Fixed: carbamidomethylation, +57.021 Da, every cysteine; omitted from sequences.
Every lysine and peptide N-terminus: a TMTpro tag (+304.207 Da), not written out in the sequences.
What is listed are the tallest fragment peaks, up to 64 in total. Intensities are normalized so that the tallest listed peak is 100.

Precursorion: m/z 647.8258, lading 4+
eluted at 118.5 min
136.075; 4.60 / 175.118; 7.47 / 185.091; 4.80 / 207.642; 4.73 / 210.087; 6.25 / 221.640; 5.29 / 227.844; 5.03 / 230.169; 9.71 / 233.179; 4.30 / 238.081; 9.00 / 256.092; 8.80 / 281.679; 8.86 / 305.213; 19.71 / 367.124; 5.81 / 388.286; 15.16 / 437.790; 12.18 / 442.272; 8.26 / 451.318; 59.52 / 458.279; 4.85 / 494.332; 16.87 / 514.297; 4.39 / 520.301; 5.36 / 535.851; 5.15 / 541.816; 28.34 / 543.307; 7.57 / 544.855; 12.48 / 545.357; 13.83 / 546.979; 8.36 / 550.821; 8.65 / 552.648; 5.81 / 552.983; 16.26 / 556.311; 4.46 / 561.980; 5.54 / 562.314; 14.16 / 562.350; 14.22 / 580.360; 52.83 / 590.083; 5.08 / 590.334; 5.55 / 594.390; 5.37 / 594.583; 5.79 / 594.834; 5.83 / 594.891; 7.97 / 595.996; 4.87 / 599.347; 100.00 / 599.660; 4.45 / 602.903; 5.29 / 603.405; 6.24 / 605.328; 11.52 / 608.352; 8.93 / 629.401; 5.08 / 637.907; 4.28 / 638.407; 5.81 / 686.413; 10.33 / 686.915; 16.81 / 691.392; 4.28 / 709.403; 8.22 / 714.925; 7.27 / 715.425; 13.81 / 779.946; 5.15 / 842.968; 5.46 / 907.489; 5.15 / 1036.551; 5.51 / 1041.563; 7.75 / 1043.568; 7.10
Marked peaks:
451.318	y1
580.360	y2
709.403	y3
442.272	b1
221.640	b1²⁺
437.790	b2²⁺
494.332	b3²⁺
544.855	b4²⁺
594.390	b5²⁺
562.350	y2-H2O
281.679	y2-H2O²⁺
691.392	y3-H2O
535.851	b4-H2O²⁺
686.413	b7-H3PO4²⁺
714.925	b8-H3PO4²⁺
305.213	intact tag
545.357	b4²⁺ 13C
686.915	b7-H3PO4²⁺ 13C
Possible identities:
* HKLTVS[Phospho]DGES[Phospho]GEEK, 0.95
Chemical formula: C86[13C]21H179N21[15N]6O41P2
Monoisotopic mass: 2587.2754 Da
Error: -0.5 ppm
Explained intensity: 39%
Bonds covered: 8 of 13
Source protein: Transcriptional regulator ATRX (ATRX, P46100)
Protein positions: 1343-1356

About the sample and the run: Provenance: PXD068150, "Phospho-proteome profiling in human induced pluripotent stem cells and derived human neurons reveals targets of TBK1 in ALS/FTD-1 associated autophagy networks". Organism of origin: Homo sapiens. Experimental condition: method: TMTpro 18-plex, Orbitrap HCD MS2. The enzyme used for digestion was trypsin. Fragmentation used: HCD.